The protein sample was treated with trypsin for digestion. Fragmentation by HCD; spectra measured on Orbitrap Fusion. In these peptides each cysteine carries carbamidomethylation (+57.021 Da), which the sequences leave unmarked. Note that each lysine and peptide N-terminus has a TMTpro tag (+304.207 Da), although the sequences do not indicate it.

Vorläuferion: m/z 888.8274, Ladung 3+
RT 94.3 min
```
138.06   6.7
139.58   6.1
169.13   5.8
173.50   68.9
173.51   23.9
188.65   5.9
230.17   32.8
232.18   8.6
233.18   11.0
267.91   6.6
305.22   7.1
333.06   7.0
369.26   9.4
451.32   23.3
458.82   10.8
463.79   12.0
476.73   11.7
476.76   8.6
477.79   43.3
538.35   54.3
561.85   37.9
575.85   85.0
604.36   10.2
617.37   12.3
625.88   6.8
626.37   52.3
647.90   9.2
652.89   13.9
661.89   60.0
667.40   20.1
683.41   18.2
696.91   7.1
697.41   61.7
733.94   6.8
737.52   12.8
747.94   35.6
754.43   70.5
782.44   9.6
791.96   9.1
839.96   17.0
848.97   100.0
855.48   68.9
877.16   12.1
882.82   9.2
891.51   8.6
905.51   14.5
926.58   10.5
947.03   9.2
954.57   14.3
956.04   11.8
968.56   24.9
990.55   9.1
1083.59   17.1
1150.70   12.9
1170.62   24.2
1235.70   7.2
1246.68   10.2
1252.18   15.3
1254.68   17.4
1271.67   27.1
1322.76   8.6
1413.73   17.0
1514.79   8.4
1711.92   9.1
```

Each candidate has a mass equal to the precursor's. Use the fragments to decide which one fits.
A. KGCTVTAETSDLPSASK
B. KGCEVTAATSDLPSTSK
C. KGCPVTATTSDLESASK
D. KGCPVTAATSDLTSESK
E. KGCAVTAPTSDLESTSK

Which one? D, KGCPVTAATSDLTSESK. Matched b and y ion counts: 6 for A, 7 for B, 13 for C, 24 for D and 15 for E.

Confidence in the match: 0.99
Annotated peaks:
- whole tag, 305.22
- b1(2+), 369.26
- y1, 451.32
- b3(2+), 477.79
- y2, 538.35
- b5(2+), 575.85
- b6-18(2+), 617.37
- b6(2+), 626.37
- b7-18(2+), 652.89
- b7(2+), 661.89
- y3, 667.40
- b8(2+), 697.41
- b1, 737.52
- b9(2+), 747.94
- y4, 754.43
- b10-18(2+), 782.44
- b11-18(2+), 839.96
- b11(2+), 848.97
- y5, 855.48
- prec-18(3+), 882.82
- b12(2+), 905.51
- a3, 926.58
- b13-18(2+), 947.03
- b3, 954.57
- b13(2+), 956.04
- y6, 968.56
- y7, 1083.59
- b5, 1150.70
- y8, 1170.62
- y9, 1271.67
- y11, 1413.73
- y12, 1514.79